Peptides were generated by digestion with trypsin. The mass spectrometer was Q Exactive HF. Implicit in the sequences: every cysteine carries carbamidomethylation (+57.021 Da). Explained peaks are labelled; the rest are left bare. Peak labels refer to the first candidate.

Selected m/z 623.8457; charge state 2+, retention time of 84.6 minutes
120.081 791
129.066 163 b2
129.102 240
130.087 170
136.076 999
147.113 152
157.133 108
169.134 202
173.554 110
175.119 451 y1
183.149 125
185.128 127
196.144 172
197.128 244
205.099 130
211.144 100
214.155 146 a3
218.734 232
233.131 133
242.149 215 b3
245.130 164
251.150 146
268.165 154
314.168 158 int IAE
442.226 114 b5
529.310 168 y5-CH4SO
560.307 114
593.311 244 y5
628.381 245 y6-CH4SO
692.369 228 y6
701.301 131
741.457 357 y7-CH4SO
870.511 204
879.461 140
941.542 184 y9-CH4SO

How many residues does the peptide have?
12 residues.

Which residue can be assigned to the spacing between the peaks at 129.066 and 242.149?
The spacing comes out at 113.083. That corresponds to leucine or isoleucine (L/I), residue mass 113.084.

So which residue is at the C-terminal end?
Arginine (R)

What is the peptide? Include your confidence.
AGIAEIVTAM[Oxidation]VR
Probability: 0.99

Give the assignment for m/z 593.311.
The ion y5 accounts for m/z 593.311: the last 5 residues (TAMVR), charge 1+.